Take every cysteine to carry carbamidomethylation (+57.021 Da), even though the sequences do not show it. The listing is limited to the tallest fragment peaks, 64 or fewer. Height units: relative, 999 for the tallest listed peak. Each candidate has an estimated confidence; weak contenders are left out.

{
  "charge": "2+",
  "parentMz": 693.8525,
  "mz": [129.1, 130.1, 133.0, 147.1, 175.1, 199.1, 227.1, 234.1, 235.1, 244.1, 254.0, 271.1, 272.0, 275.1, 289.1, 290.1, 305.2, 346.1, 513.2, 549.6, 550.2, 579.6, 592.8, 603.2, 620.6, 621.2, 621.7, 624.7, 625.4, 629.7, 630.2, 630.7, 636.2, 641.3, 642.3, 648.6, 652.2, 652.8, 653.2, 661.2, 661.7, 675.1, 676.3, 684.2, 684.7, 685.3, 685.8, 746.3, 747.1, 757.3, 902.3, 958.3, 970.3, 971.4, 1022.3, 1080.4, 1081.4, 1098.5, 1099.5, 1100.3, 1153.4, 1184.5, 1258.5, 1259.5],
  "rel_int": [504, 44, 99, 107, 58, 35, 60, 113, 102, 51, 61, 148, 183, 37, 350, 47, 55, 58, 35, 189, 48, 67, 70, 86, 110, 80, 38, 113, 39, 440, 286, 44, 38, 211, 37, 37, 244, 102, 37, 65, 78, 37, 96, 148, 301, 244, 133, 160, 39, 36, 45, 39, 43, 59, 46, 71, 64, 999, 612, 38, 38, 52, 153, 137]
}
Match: KCPVRPPSCASK [0.99]
Formula: C57H99N19O17S2 | Explained intensity: 60% | Backbone bonds with an ion: 7 of 11 | Protein match: Plakophilin-1 (PKP1, Q13835) | Protein's organism: Homo sapiens | Neutral mass: 1385.690 Da
Assignments:
* 1098.5 = y10
* 1099.5 = y10 isotope
* 129.1 = y1-H2O
* 629.7 = y11++
* 289.1 = b2
* 684.7 = p-H2O++
* 641.3 = b5
* 549.6 = y10++
* 272.0 = b2-NH3
* 746.3 = y7
* 1258.5 = y11
* 271.1 = b2-H2O
* 1259.5 = y11 isotope
* 234.1 = y2
* 147.1 = y1
* 1080.4 = y10-H2O
* 305.2 = y3
* 902.3 = y8
* 747.1 = y7 isotope
* 1153.4 = b10
* 642.3 = b5 isotope

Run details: Organism: Homo sapiens. Pilot clinical proteomics study testing whether proteins measured in residual ThinPrep cervical cytology samples (notably MCM3 and EVPL) can discriminate women with no lesion (NILM), ASC-US and low-grade lesion or worse (≥LSIL). These runs are the label-free DDA shotgun analyses of individual patient ThinPrep samples, measured in monthly batches on two Orbitrap instruments; targeted PRM was used for quantification. Experimental condition: material: cervical cytology cells (ThinPrep liquid-based sample); method: Orbitrap Fusion Lumos, DDA. The protein sample was treated with trypsin for digestion. Fragment tolerance: 0.5 m/z.